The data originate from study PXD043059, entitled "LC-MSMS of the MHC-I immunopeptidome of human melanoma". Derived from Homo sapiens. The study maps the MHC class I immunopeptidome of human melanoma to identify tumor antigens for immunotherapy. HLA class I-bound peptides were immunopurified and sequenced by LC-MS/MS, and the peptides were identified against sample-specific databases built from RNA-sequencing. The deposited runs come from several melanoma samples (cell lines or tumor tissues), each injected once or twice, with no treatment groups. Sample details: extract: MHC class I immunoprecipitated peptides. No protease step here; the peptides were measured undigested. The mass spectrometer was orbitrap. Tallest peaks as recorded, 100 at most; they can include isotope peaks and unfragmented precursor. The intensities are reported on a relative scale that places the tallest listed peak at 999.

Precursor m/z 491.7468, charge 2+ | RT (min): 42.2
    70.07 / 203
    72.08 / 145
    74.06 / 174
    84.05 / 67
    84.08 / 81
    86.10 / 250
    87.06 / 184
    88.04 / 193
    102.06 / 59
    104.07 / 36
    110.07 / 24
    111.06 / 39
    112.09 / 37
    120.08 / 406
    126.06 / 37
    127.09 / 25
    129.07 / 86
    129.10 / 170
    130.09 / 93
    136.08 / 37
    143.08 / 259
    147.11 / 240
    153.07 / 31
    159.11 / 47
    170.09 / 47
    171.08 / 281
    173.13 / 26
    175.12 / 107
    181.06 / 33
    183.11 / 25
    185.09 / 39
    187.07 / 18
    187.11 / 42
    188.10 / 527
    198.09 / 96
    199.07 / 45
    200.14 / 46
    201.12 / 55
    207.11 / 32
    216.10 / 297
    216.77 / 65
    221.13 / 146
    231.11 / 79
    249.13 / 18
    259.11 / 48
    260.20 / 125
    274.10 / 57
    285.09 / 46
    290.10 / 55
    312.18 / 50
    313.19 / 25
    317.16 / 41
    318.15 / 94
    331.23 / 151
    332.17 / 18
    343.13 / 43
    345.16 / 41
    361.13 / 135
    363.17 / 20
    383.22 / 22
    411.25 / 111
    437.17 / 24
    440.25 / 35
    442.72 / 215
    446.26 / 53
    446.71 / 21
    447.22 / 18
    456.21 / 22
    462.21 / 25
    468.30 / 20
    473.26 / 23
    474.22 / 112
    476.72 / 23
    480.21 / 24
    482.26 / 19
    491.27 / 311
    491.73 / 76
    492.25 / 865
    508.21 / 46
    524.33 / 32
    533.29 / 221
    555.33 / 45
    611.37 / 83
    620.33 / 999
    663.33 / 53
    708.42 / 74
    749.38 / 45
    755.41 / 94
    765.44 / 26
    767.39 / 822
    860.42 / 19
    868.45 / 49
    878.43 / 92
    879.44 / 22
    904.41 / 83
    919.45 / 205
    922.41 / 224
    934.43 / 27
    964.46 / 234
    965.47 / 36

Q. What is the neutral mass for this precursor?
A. 981.479 Da, found by subtracting 1.00728 from the m/z and multiplying the difference by 2.

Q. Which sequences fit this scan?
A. NTFSSDALK [99%]

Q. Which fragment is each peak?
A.
- 74.06: immonium T
- 84.08: immonium K-NH3
- 86.10: immonium L/I
- 87.06: a1
- 88.04: immonium D
- 120.08: immonium F
- 129.10: y1-H2O
- 130.09: y1-NH3
- 147.11: y1
- 187.07: int(DA)
- 188.10: a2
- 198.09: b2-H2O
- 199.07: b2-NH3
- 216.10: b2
- 221.13: int(TF-CO)
- 231.11: int(TF-H2O)
- 249.13: int(TF)
- 260.20: y2
- 274.10: int(SDA)
- 290.10: int(SSD)
- 331.23: y3
- 345.16: b3-H2O
- 361.13: int(SSDA)
- 363.17: b3
- 437.17: int(FSSD)
- 446.26: y4
- 533.29: y5
- 620.33: y6
- 749.38: y7-H2O
- 767.39: y7
- 868.45: y8

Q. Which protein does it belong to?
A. Retrotransposon Gag-like protein 8C (RTL8C, A6ZKI3), residues 56 to 64.

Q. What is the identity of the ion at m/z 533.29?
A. That peak, m/z 533.29, is y5: the last 5 residues (SDALK), charge 1+.